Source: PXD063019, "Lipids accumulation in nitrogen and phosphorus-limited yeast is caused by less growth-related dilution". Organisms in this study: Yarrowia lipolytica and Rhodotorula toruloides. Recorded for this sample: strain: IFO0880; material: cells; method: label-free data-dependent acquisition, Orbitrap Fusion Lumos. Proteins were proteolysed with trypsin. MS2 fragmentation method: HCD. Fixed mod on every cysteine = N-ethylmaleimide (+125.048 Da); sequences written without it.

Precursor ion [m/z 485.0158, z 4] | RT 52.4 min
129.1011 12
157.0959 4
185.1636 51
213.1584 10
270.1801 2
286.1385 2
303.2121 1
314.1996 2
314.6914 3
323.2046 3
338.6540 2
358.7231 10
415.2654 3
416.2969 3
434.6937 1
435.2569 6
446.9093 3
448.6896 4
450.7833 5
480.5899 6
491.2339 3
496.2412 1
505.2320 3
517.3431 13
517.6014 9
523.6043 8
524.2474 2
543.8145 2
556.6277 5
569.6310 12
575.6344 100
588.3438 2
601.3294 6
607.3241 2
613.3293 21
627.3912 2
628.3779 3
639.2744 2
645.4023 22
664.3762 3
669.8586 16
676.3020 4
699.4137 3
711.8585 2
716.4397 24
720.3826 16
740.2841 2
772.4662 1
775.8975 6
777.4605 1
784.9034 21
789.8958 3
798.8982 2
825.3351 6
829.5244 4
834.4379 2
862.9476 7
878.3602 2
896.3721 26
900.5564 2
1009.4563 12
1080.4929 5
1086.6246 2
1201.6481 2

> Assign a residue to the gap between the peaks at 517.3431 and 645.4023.
The observed gap, 128.0592, agrees with the residue mass of glutamine (Q), 128.0586.

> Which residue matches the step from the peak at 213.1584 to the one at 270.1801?
Between the peaks lies a gap of 57.0217, matching glycine (G), for which the residue mass is 57.0215.

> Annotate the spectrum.
y2 at 303.2121 | y3 at 416.2969 | y4 at 517.3431 | y5 at 645.4023 | y5++ at 323.2046 | y6 at 716.4397 | y6++ at 358.7231 | y7 at 829.5244 | y7++ at 415.2654 | y8 at 900.5564 | y8++ at 450.7833 | y10 at 1086.6246 | y10++ at 543.8145 | y11 at 1201.6481 | y11++ at 601.3294 | y12++ at 669.8586 | y12+++ at 446.9093 | y13++ at 720.3826 | y13+++ at 480.5899 | y14++ at 784.9034 | y14+++ at 523.6043 | y15++ at 834.4379 | y15+++ at 556.6277 | y16++ at 862.9476 | y16+++ at 575.6344 | y17+++ at 613.3293 | b2 at 213.1584 | b3 at 270.1801 | y1-H2O at 129.1011 | y5-H2O at 627.3912 | y5-NH3 at 628.3779 | y5-H2O++ at 314.1996 | y5-NH3++ at 314.6914 | y6-NH3 at 699.4137 | y14-H2O++ at 775.8975 | a2 at 185.1636 | internal GV at 157.0959 | internal GVE at 286.1385

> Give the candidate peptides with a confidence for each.
VIGVETHDADALAQTLRK - 99%